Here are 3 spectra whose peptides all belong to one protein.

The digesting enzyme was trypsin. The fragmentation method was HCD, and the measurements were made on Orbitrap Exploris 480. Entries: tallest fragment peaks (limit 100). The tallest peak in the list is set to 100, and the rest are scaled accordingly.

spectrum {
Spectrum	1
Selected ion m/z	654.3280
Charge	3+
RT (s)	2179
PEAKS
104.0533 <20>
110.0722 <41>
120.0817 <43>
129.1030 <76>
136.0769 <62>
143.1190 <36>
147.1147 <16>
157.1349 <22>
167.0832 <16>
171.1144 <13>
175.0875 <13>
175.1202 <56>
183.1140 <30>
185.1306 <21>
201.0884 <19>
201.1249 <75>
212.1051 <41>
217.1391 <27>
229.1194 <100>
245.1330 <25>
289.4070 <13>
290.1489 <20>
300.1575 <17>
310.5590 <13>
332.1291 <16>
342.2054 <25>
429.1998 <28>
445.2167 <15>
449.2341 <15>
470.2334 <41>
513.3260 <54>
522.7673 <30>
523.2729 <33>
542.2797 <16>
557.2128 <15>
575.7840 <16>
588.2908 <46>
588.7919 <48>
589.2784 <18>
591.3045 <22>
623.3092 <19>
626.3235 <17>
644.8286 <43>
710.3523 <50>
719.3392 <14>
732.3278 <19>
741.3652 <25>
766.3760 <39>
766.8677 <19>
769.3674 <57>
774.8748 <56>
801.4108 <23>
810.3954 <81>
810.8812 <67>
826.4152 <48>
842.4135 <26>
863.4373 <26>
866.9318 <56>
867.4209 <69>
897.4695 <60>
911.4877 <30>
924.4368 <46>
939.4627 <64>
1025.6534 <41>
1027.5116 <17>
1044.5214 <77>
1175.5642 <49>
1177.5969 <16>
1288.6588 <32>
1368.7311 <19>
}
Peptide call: LDLAEMLMFKDNHIDR [0.99]
Fragment matches: 175.12 -> y1; 290.15 -> y2; 769.37 -> y6; 897.47 -> y7; 449.23 -> y7 2+; 1044.52 -> y8; 522.77 -> y8 2+; 1175.56 -> y9; 588.29 -> y9 2+; 1288.66 -> y10; 644.83 -> y10 2+; 710.35 -> y11 2+; 774.87 -> y12 2+; 810.40 -> y13 2+; 866.93 -> y14 2+; 924.44 -> y15 2+; 229.12 -> b2; 342.21 -> b3; 542.28 -> b5; 523.27 -> y4-NH3; 1027.51 -> y8-NH3; 766.38 -> y12-NH3 2+; 201.12 -> a2; 157.13 -> internal LA-CO; 185.13 -> internal LA; 201.09 -> internal AE; 217.14 -> internal ML-CO; 245.13 -> internal ML; 300.16 -> internal DLA; 332.13 -> internal AEM; 429.20 -> internal DLAE; 445.22 -> internal LAEM; 104.05 -> imm M; 110.07 -> imm H; 120.08 -> imm F; 588.79 -> y9 2+ 13C

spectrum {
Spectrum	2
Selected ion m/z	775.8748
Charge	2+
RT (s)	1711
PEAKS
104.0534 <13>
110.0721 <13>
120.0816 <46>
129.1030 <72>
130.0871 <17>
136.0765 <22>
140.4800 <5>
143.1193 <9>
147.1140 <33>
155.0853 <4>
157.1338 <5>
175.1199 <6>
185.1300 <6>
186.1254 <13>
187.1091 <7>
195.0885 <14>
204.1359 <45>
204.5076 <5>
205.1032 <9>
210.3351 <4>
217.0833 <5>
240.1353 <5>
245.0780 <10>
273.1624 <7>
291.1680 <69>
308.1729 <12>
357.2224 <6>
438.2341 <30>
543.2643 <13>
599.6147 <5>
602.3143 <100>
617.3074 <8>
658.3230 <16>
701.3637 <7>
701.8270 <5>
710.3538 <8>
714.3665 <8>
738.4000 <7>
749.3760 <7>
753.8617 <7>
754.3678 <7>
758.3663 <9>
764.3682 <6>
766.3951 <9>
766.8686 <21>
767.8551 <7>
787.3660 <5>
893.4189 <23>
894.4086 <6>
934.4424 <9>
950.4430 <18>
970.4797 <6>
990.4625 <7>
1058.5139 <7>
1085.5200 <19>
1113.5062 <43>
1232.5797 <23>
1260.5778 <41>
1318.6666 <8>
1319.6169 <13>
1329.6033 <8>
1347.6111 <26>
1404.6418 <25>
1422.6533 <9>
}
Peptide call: MTDLRFEGYFSGK [0.99]
Fragment matches: 147.11 -> y1; 204.14 -> y2; 291.17 -> y3; 438.23 -> y4; 658.32 -> y6; 787.37 -> y7; 934.44 -> y8; 602.31 -> y10 2+; 1318.67 -> y11; 710.35 -> y12 2+; 617.31 -> b5; 764.37 -> b6; 893.42 -> b7; 950.44 -> b8; 1113.51 -> b9; 1260.58 -> b10; 1347.61 -> b11; 1404.64 -> b12; 129.10 -> y1-H2O; 130.09 -> y1-NH3; 186.13 -> y2-H2O; 187.11 -> y2-NH3; 273.16 -> y3-H2O; 701.83 -> y12-NH3 2+; 1329.60 -> b11-H2O; 205.10 -> a2; 1085.52 -> a9; 1232.58 -> a10; 1319.62 -> a11; 766.87 -> parent-H2O 2+; 217.08 -> internal TD; 104.05 -> imm M; 120.08 -> imm F; 136.08 -> imm Y

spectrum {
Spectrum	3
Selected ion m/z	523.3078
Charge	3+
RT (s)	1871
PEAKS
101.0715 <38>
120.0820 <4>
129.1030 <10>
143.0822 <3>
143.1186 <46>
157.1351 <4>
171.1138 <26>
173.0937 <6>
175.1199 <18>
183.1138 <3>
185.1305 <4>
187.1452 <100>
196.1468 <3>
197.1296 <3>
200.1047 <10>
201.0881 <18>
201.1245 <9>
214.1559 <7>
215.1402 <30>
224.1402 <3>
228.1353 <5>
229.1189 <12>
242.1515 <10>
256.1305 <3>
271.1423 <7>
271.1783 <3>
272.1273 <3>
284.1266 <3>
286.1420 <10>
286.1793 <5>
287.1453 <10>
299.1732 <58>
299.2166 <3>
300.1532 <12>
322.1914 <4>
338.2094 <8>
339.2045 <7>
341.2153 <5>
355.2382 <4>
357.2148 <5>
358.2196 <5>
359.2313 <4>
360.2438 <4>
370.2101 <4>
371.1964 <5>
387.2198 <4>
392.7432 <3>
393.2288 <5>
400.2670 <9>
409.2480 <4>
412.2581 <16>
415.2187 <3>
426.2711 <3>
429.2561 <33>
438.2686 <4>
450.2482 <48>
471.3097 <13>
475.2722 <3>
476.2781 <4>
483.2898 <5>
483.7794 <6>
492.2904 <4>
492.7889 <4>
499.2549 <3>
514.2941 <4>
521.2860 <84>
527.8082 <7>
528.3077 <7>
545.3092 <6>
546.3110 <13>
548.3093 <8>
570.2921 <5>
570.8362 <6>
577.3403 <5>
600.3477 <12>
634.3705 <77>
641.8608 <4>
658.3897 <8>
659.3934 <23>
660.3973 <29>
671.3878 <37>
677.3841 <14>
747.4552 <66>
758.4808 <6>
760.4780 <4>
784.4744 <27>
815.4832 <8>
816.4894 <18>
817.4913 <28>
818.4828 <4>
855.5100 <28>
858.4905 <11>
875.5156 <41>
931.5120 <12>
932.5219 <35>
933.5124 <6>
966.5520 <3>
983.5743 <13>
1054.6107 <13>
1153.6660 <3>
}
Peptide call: TLAEVAQAIAEAPKR [0.90]
Fragment matches: 175.12 -> y1; 400.27 -> y3; 471.31 -> y4; 600.35 -> y5; 671.39 -> y6; 784.47 -> y7; 392.74 -> y7 2+; 855.51 -> y8; 983.57 -> y9; 492.29 -> y9 2+; 1054.61 -> y10; 527.81 -> y10 2+; 1153.67 -> y11; 577.34 -> y11 2+; 641.86 -> y12 2+; 677.38 -> y13 2+; 215.14 -> b2; 286.18 -> b3; 415.22 -> b4; 514.29 -> b5; 966.55 -> y9-NH3; 483.29 -> y9-H2O 2+; 483.78 -> y9-NH3 2+; 197.13 -> b2-H2O; 187.15 -> a2; 271.14 -> internal AQA; 272.13 -> internal AEA; 299.17 -> internal VAQ; 370.21 -> internal VAQA; 371.20 -> internal AEVA; 101.07 -> imm Q; 492.79 -> y9 2+ 13C; 528.31 -> y10 2+ 13C

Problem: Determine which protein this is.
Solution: nicotinate-nucleotide diphosphorylase (carboxylating) (nadC, A0A4P6HKR6, Solidesulfovibrio carbinolicus).

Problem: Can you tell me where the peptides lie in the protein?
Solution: MTDLRFEGYFSGK (1-13), LDLAEMLMFKDNHIDR (167-182), TLAEVAQAIAEAPKR (213-227).

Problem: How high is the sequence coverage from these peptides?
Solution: 15%, that is 44 of 296 residues.